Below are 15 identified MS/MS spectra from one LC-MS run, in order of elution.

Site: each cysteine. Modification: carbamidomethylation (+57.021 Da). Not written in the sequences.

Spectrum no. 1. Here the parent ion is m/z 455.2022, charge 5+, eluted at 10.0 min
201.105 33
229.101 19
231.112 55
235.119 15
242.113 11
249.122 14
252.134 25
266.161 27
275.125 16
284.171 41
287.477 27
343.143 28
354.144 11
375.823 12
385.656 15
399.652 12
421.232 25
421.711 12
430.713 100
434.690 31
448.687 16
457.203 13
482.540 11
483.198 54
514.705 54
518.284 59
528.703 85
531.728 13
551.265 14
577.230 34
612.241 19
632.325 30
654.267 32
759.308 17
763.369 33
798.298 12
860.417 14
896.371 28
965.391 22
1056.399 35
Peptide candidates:
  EFSEHFHCPPGSPMNPHHK: highly likely
Calculated mass: 2270.9738 Da
Neutral mass: 2270.975 Da
Marked peaks: y7++ 430.713; b8-H2O++ 528.703; y4 518.284; y2 284.171; b8-H2O 1056.399; b9-H2O++ 577.230; internal PM-CO 201.105; y6 763.369; b11-H2O++ 654.267; y5 632.325; b7-H2O 896.371; internal PMN 343.143; y2-H2O 266.161; y7+++ 287.477; y3 421.232; internal PPG 252.134; b5-H2O 612.241; internal PM 229.101; b6-H2O 759.308; b7-H2O++ 448.687; internal HH 275.125; internal PH 235.119; y7 860.417; a2 249.122; y10++ 551.265; internal PGS 242.113

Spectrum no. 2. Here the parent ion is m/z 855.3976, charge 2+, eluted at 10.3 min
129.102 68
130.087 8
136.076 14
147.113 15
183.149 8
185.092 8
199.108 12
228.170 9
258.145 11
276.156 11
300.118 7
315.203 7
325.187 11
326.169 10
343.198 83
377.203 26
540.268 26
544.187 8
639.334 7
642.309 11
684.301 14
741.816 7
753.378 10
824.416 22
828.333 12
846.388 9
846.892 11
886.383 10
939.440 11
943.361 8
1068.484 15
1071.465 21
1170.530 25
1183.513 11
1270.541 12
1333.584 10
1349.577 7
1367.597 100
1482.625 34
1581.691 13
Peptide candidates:
  KVDPSDEDANVYTEK: almost certain
Calculated mass: 1708.7792 Da
Neutral mass: 1708.781 Da
Marked peaks: y12 1367.597; b3 343.198; y1-H2O 129.102; y13 1482.625; y4 540.268; y3 377.203; b11 1170.530; y7 824.416; b10 1071.465; y9 1068.484; y1 147.113; y12++ 684.301; Y immonium 136.076; y14 1581.691; y11 1270.541; b3-H2O 325.187; y2 276.156; y8 939.440; b6 642.309; y10 1183.513; y2-H2O 258.145; precursor-H2O++ 13C 846.892; b12 1333.584; y6 753.378; b3-NH3 326.169; b8 886.383; precursor-H2O++ 846.388; b2 228.170; y1-NH3 130.087; internal PS 185.092; internal PSDED 544.187; internal DPS 300.118; a3 315.203; y5 639.334; y12-H2O 1349.577; y13++ 741.816

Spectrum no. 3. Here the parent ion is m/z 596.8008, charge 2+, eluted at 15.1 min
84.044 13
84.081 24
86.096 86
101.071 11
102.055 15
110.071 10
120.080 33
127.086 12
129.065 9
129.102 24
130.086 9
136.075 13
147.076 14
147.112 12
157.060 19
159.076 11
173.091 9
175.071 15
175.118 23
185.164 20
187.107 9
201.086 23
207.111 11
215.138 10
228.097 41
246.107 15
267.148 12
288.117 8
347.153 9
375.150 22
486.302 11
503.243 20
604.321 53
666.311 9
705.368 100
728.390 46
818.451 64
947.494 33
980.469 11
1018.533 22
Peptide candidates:
  SSAELTGCLVR: almost certain
Calculated mass: 1191.5918 Da
Neutral mass: 1191.587 Da
Marked peaks: y6 705.368; L/I immonium 86.096; y7 818.451; y5 604.321; b3-H2O 228.097; y8 947.494; internal AE 201.086; y1 175.118; b4 375.150; y9 1018.533; b2-H2O 157.060; E immonium 102.055; b2 175.071; b3 246.107; a2 147.076; E-H2O immonium 84.044; internal SA 159.076; internal LT 215.138; internal AE-CO 173.091; a4 347.153; internal SAE 288.117

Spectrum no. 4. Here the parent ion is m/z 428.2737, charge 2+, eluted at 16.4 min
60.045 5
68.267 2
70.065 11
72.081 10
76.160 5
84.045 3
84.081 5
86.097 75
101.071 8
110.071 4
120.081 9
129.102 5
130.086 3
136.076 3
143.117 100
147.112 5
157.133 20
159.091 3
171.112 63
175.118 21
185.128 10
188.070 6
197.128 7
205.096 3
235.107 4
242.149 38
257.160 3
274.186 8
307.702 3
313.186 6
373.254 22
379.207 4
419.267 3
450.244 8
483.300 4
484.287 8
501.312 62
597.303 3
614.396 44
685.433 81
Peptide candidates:
  GLALQVVR: almost certain
Calculated mass: 854.5338 Da
Neutral mass: 854.533 Da
Marked peaks: a2 143.117; y6 685.433; L/I immonium 86.097; b2 171.112; y4 501.312; y5 614.396; b3 242.149; y3 373.254; y1 175.118; internal LA-CO 157.133; V immonium 72.081; internal LA 185.128; y4-NH3 484.287; y2 274.186; Q immonium 101.071; internal ALQ 313.186; y4-H2O 483.300; y5++ 307.702; y2-NH3 257.160; Q-NH3 immonium 84.045; precursor-H2O++ 419.267

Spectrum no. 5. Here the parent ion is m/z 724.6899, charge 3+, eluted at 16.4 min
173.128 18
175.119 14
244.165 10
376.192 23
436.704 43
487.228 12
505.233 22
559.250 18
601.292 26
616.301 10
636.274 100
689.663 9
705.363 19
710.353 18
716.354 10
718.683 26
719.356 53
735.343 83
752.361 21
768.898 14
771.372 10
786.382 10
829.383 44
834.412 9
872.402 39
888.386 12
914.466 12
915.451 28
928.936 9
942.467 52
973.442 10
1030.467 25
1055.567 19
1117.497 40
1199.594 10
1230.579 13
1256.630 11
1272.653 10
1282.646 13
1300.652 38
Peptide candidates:
  SLERDPMLLSGTHVMEGSGR: almost certain
Calculated mass: 2171.0463 Da
Neutral mass: 2171.048 Da
Marked peaks: y6 636.274; y7 735.343; b13++ 719.356; b8 942.467; b7 829.383; y8++ 436.704; y11 1117.497; y8 872.402; b12 1300.652; b5 601.292; precursor-H2O+++ 718.683; y10 1030.467; y4 376.192; y5 505.233; y11++ 559.250; b13-H2O++ 710.353; a2 173.128; b14++ 768.898; y1 175.119; y12 1230.579; b12-H2O 1282.646; a8 914.466; y9++ 487.228; a12 1272.653; b11 1199.594; y15++ 786.382; y9 973.442; b15++ 834.412

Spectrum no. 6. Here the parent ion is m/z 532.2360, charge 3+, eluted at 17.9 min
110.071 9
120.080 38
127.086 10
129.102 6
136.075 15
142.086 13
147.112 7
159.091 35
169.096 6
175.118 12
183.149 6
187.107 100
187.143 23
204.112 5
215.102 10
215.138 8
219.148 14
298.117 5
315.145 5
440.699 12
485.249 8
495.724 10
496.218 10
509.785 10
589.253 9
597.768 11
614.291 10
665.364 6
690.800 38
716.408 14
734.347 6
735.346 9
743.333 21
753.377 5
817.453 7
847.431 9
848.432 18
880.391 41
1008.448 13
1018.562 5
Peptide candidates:
  DVGEWQHEEFYR: almost certain
Calculated mass: 1593.6848 Da
Neutral mass: 1593.686 Da
Marked peaks: a2 187.107; y6 880.391; y10++ 690.800; F immonium 120.080; W immonium 159.091; y5 743.333; Y immonium 136.075; y7 1008.448; y6++ 440.699; y1 175.118; y8++ 597.768; y7-NH3++ 496.218; b2 215.102; y4 614.291; y7-H2O++ 495.724; H immonium 110.071; y8-NH3++ 589.253; y3 485.249; internal WQ 315.145

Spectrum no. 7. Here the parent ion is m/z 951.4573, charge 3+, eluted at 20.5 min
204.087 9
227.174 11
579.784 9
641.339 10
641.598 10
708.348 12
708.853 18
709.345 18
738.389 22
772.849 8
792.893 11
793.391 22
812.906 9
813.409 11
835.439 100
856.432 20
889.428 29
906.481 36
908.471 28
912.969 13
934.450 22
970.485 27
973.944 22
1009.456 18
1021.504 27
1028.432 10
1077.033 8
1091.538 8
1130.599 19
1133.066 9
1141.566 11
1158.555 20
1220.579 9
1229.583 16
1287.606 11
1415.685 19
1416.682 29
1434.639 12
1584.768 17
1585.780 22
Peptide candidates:
  WPQCQNVDISGPLQAHDAPPPGSPQR: highly likely
Calculated mass: 2851.3460 Da
Neutral mass: 2851.350 Da
Marked peaks: y8 835.439; y9 906.481; y25+++ 889.428; y19++ 970.485; y10 1021.504; b17++ 973.944; y7 738.389; y11 1158.555; y17++ 856.432; b18++ 1009.456; y12 1229.583; y18++ 912.969; y16++ 13C 813.409; b8 1028.432; y6 641.339; y11++ 579.784; y16++ 812.906; y21++ 1077.033

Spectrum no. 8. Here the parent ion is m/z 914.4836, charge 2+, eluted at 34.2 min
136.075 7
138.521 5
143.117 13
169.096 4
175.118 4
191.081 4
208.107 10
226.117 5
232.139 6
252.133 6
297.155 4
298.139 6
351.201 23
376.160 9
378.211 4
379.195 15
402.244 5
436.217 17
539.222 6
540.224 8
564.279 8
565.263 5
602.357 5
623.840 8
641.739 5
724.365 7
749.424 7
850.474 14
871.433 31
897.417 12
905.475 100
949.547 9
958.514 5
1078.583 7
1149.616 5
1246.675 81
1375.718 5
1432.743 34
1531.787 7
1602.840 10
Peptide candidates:
  QPAVGEPAEVTFTVAVGR: almost certain
Calculated mass: 1826.9527 Da
Neutral mass: 1826.953 Da
Marked peaks: precursor-H2O++ 905.475; y12 1246.675; y14 1432.743; b5-NH3 436.217; b4-NH3 379.195; y8 850.474; y16 1602.840; b2-H2O 208.107; y9 949.547; b6-H2O 564.279; y12++ 623.840; y15 1531.787; y10 1078.583; y7 749.424; internal EPA 298.139; y2 232.139; y13 1375.718; b6-NH3 565.263; y6 602.357; y4 402.244; y11 1149.616; b2 226.117; b4-H2O 378.211; internal PA 169.096; b3 297.155; y1 175.118

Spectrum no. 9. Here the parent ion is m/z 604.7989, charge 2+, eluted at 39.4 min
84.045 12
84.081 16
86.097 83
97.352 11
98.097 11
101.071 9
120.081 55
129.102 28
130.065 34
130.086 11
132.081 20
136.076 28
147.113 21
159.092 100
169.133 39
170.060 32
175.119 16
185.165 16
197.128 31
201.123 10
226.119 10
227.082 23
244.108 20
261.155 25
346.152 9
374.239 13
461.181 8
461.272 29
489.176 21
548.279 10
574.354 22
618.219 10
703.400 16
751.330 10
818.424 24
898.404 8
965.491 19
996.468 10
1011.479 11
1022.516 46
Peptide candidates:
  WGFDELSLNK: almost certain
Calculated mass: 1207.5873 Da
Neutral mass: 1207.583 Da
Marked peaks: W immonium 159.092; L/I immonium 86.097; F immonium 120.081; y9 1022.516; y4 461.272; y1-H2O 129.102; y2 261.155; y7 818.424; y5 574.354; y1 147.113; b2 244.108; y8 965.491; K-NH3 immonium 84.081; y6 703.400; y3 374.239; E-H2O immonium 84.045; y1-NH3 130.086; internal LS 201.123

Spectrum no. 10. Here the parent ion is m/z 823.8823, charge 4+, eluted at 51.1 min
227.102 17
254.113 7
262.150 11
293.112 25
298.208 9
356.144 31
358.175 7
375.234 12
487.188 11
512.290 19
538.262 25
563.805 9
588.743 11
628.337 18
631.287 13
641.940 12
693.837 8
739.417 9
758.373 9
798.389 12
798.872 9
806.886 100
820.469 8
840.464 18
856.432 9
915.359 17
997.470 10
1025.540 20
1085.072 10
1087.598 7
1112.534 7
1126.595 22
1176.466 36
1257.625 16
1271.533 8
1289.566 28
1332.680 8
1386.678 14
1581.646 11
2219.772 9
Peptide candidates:
  MGEDMHTIGFGIYEVPEEMTGQTNIHLSR: almost certain
Calculated mass: 3291.4999 Da
Neutral mass: 3291.500 Da
Marked peaks: y14++ 806.886; b11 1176.466; internal PEE 356.144; b12 1289.566; internal YE 293.112; y14+++ 538.262; y10 1126.595; y9 1025.540; y4 512.290; y7 840.464; internal PE 227.102; b8 915.359; y11 1257.625; y12 1386.678; y3 375.234; y14-NH3++ 798.389; b14 1581.646; y2 262.150; b11++ 588.743; y6 739.417; y13++ 758.373; y15++ 856.432; y10++ 563.805; y12++ 693.837; b12-H2O 1271.533

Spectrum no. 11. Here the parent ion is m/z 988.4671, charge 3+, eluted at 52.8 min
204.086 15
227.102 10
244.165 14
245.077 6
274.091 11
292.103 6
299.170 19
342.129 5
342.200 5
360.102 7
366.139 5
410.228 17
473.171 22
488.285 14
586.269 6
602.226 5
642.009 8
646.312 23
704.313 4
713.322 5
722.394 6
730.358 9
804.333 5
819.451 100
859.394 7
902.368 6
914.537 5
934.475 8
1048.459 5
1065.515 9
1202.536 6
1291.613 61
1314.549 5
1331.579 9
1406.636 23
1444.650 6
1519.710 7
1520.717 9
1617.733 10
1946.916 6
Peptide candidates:
  IGQMSNVELDDELLDPEMDPPHPFPK: almost certain
Calculated mass: 2962.3729 Da
Neutral mass: 2962.379 Da
Marked peaks: y7 819.451; y11 1291.613; y11++ 646.312; y12 1406.636; internal DPEM 473.171; b3 299.170; y7++ 410.228; y2 244.165; y4 488.285; internal PE 227.102; y9 1065.515; y13 13C 1520.717; b12 1331.579; b7 730.358; y8 934.475; internal DDE 360.102; y13 1519.710; b8 859.394; b11 1202.536; internal DE 245.077; y6 722.394; b13 1444.650; internal VEL 342.200; b7-NH3 713.322; internal DPE 342.129; b12-NH3 1314.549

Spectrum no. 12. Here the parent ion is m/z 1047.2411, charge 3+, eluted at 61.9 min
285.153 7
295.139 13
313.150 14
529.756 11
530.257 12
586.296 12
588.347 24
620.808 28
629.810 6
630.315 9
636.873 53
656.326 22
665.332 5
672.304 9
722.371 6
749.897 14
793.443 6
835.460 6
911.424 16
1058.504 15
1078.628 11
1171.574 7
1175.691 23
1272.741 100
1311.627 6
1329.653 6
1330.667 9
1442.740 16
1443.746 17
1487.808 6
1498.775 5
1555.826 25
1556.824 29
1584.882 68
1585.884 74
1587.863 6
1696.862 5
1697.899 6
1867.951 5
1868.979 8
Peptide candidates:
  FAHSQTPAAFLSALLPSQPPPAAVNALGLPR: highly likely
Calculated mass: 3138.6978 Da
Neutral mass: 3138.701 Da
Marked peaks: y13 1272.741; y16 13C 1585.884; y16 1584.882; y13++ 636.873; b15 13C 1556.824; b12-H2O++ 620.808; b15 1555.826; y12++ 588.347; y12 1175.691; b13-H2O++ 656.326; b14 13C 1443.746; b14 1442.740; b9 911.424; b10 1058.504; internal PSQ 313.150; internal PSQ-H2O 295.139; b10++ 13C 530.257; b11++ 586.296; b10++ 529.756; y11 1078.628; b13 13C 1330.667; b6 672.304; internal AVN 285.153; b11 1171.574; b13 1329.653; b12++ 629.810; b18 1867.951; b13++ 665.332

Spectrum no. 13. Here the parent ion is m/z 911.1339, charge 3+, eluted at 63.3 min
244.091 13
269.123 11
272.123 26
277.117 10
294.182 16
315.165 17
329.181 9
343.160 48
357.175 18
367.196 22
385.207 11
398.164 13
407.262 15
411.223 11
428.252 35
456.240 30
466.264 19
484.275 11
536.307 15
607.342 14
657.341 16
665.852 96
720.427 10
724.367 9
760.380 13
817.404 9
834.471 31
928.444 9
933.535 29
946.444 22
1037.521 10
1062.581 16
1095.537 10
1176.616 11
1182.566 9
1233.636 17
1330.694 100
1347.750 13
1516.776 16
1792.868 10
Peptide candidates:
  VGDAIPSVTVFEGEPGNEVNLAELFK: almost certain
Calculated mass: 2730.3752 Da
Neutral mass: 2730.380 Da
Marked peaks: y12 1330.694; y12++ 665.852; b4 343.160; a5 428.252; y7 834.471; b5 456.240; y8 933.535; b3 272.123; internal GDAI 357.175; y11 1233.636; a4 315.165; y14 1516.776; y2 294.182; y12-NH3++ 657.341; y9 1062.581; y3 407.262; y4 536.307; y5 607.342; internal EPGN 398.164; internal NE 244.091; y10 1176.616; internal PSVTV 484.275; internal PSVT 385.207; internal PGN 269.123; y6 720.427; internal FE 277.117; y19-H2O++ 1037.521; y16 1792.868

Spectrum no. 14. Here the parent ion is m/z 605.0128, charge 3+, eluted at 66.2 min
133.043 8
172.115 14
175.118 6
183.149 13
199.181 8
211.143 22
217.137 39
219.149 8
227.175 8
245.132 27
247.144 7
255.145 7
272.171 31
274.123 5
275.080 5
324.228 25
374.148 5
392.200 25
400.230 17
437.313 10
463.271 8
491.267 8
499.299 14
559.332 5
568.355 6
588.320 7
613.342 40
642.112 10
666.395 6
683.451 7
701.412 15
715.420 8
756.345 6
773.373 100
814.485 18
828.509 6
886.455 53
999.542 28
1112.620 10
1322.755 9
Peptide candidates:
  MLFVPLLLLCNVQPR: almost certain
Calculated mass: 1812.0154 Da
Neutral mass: 1812.017 Da
Marked peaks: y6 773.373; y7 886.455; y5 613.342; a2 217.137; y2 272.171; y8 999.542; b2 245.132; b3 392.200; internal PLL 324.228; internal PL 211.143; b7 814.485; y3 400.230; b6 701.412; y4 499.299; internal PL-CO 183.149; y9 1112.620; internal PLLL 437.313; y11 1322.755; internal FV-CO 219.149; a4 463.271; internal LL 227.175; b4 491.267; internal LL-CO 199.181; C(cam) immonium 133.043; internal FV 247.144; b5 588.320; y2-NH3 255.145; y1 175.118; y6-NH3 756.345; internal LC 274.123; internal CNV 374.148; internal CN 275.080

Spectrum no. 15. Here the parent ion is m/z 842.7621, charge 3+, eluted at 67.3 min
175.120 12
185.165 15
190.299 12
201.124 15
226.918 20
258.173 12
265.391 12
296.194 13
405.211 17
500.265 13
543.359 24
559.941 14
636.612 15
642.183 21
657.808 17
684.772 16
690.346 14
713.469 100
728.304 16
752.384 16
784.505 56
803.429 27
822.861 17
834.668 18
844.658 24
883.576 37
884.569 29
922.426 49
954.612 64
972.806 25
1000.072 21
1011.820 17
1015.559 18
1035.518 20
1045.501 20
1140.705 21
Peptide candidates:
  YCTFNDDIQGTASVAVAGILAALR: highly likely
Calculated mass: 2525.2584 Da
Neutral mass: 2525.264 Da
Marked peaks: y7 713.469; y10 954.612; y8 784.505; y9 883.576; y5 543.359; y12 1140.705; y1 175.120

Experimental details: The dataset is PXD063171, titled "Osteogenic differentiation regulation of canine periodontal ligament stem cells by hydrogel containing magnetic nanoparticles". The sample derives from Canis lupus lupus. The study tests whether an injectable silk fibroin hydrogel containing magnetic nanohydroxyapatite and/or osteogenic growth peptide promotes osteogenic differentiation of canine periodontal ligament stem cells. Proteomics of cells cultured with the different hydrogel formulations was used to identify the signalling pathways involved. The sample: material: periodontal ligament stem cells. Proteolysis: trypsin. MS/MS acquired on Q Exactive.